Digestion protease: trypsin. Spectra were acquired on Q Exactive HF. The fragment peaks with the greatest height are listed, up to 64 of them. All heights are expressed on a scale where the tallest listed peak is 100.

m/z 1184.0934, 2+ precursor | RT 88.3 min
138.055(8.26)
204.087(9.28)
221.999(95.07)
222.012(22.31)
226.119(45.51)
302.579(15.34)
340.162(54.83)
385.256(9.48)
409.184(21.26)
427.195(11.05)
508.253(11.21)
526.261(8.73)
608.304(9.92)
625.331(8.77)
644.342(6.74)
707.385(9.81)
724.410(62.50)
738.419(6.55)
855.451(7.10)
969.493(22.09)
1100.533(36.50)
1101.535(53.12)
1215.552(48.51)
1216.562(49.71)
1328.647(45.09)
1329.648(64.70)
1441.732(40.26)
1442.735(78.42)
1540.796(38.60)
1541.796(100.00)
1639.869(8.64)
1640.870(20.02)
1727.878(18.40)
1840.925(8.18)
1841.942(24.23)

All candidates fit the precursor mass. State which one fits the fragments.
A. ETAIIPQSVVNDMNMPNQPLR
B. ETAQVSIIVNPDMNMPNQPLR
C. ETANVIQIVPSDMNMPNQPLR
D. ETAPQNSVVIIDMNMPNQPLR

Choice D, ETAPQNSVVIIDMNMPNQPLR. b and y ions that find a matching peak: 6 for A, 6 for B, 6 for C and 11 for D.

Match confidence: almost certain
Matched peaks: 340.162 is internal-PQN; 385.256 is y(3)+; 427.195 is internal-PQNS; 526.261 is internal-PQNSV; 625.331 is internal-PQNSVV; 707.385 is y(6)-NH3+; 724.410 is y(6)+; 855.451 is y(7)+; 969.493 is y(8)+; 1100.533 is y(9)+; 1215.552 is y(10)+; 1216.562 is y(10)+ M+1; 1328.647 is y(11)+; 1329.648 is y(11)+ M+1; 1441.732 is y(12)+; 1540.796 is y(13)+; 1639.869 is y(14)+; 1840.925 is y(16)+